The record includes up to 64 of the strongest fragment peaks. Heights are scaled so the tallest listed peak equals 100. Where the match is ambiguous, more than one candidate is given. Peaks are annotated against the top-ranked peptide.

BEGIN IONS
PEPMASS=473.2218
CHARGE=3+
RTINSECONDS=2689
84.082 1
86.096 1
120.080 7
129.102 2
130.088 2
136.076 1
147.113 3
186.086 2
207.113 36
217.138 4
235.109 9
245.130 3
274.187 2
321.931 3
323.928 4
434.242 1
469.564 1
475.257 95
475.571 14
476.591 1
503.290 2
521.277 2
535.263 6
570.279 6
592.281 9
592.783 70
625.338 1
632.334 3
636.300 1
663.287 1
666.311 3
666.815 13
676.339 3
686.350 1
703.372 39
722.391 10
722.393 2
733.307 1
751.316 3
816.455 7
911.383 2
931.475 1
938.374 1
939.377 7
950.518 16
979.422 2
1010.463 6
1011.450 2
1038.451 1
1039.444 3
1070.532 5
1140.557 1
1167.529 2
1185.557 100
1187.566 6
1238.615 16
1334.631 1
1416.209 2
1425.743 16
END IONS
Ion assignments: imm. K-NH3 at 84.082 | imm. F at 120.080 | y1-H2O+ at 129.102 | y1-NH3+ at 130.088 | imm. Y at 136.076 | y1+ at 147.113 | a2+ at 207.113 | b2+ at 235.109 | y4+ at 434.242 | y5+ at 521.277 | y11++ at 592.281
Interpretation: SFDGRGNYSMGVK
Confidence in the match: 0.90
PTMs: none
Elemental formula: C60H92N18O20S
Calculated monoisotopic mass: 1416.6456 Da
Error: -1.4 ppm
Bond coverage: 4 of 12
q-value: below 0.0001
Protein's organism: Pseudomonas fluorescens
Order not fixed by the main ion series: S1-F2, D3-Y8, M10-V12

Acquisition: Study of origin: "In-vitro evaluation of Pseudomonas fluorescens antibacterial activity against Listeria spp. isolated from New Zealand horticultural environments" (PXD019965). The sample originates from Pseudomonas fluorescens. Experimental condition: material: cells; medium: BHI broth; time: 24 h growth; extract: whole-cell lysate, tryptic digest. For digestion, trypsin was used. The spectra were recorded on TripleTOF 6600.